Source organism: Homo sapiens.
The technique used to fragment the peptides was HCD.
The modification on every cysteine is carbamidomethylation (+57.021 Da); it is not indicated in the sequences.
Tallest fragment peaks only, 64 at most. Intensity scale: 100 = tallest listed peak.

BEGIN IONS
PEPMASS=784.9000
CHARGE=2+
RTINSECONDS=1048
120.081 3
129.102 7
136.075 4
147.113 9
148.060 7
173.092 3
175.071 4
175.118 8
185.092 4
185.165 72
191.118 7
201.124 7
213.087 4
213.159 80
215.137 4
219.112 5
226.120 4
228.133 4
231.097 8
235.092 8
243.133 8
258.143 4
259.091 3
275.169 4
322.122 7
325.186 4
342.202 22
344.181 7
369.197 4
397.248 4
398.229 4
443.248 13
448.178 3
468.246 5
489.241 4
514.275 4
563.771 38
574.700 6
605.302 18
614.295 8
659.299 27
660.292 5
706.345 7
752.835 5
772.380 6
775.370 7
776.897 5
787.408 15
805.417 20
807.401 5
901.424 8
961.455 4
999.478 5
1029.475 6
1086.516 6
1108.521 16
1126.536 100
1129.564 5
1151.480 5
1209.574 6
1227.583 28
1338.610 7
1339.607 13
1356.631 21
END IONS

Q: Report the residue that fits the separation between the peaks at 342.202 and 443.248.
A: The difference is 101.046, which corresponds to threonine (T), residue mass 101.048.

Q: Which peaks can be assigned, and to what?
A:
ion	m/z
y1+ +E	148.060
y2+ +S	235.092
y3+ +S	322.122
y6+ +HTV	659.299
y7+ +I	772.380
y8+ +E	901.424
y9+ +Q	1029.475
y10+ +P	1126.536
y10++	563.771
y11+ +T	1227.583
y11++	614.295
y12+ +E	1356.631
b2+ +VL	213.159
b3+ +E	342.202
b4+ +T	443.248
y10-H2O+	1108.521
y11-H2O+	1209.574
y12-H2O+	1338.610
y12-NH3+	1339.607
a2+	185.165
internal SS	175.071
internal TV	201.124
internal ET-H2O	213.087
internal LE-CO	215.137
internal PQ	226.120
internal ET	231.097
internal LE	243.133
internal LET	344.181
internal PQEI	468.246
internal PQEIH	605.302

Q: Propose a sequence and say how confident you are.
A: VLETPQEIHTVSSE
Match confidence: very likely

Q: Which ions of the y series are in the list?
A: y1, y2, y3, y6, y7, y8, y9, y10, y11 and y12.

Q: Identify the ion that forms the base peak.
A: The ion observed at m/z 1126.536 is y10+. It represents the last 10 residues (PQEIHTVSSE), charge 1+.

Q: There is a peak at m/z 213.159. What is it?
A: The ion b2+ accounts for m/z 213.159: the first 2 residues (VL), charge 1+.

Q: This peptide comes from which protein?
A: RNA cytidine acetyltransferase (NAT10, Q9H0A0), residues 663 to 676.